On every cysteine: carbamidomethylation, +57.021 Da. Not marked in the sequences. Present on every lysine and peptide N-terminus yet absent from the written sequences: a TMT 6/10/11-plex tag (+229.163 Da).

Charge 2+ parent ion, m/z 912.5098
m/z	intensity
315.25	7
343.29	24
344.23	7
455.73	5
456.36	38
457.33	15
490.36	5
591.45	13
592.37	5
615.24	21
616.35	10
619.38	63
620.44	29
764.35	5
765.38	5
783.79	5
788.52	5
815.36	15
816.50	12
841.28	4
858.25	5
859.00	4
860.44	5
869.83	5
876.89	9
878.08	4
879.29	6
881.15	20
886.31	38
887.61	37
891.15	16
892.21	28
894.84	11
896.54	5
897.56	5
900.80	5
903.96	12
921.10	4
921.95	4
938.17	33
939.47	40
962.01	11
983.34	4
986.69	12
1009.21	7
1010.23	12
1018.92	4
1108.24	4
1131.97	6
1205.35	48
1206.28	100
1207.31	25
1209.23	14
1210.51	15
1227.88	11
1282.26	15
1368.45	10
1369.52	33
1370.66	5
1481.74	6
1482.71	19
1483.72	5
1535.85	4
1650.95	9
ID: LLYPVAPPEPVEDR (confident, 99%)
Precursor error: +1.0 ppm | Share of listed intensity explained: 41% | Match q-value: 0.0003 | Species: Homo sapiens | Observed mass: 1823.005 Da | Order taken from the database: P8-E9, P10-R14
Peak labels: 615.24 is y5, 841.28 is y7 +PE, 938.17 is y8 +P, 1009.21 is y9 +A, 1108.24 is y10 +V, 1205.35 is y11 +P, 1368.45 is y12 +Y, 1481.74 is y13 +L, 343.29 is b1 +L, 456.36 is b2 +L, 619.38 is b3 +Y, 815.36 is b5 +PV, 886.31 is b6 +A, 983.34 is b7 +P, 315.25 is a1, 591.45 is a3, 858.25 is a6, 457.33 is b2 isotope, 616.35 is y5 isotope, 620.44 is b3 isotope

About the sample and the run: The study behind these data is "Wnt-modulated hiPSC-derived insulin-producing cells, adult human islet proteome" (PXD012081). Sample species: Homo sapiens. Recorded for this sample: run type: fraction series; material: hiPSC-derived pancreatic endocrine cells and adult pancreatic islets (mixed in TMT pool); extract: basic pH reversed-phase peptide fraction. Digestion of the proteins employed trypsin. Mass spectrometer Orbitrap Fusion, fragmentation CID. Fragment m/z values are accurate only to about 0.5.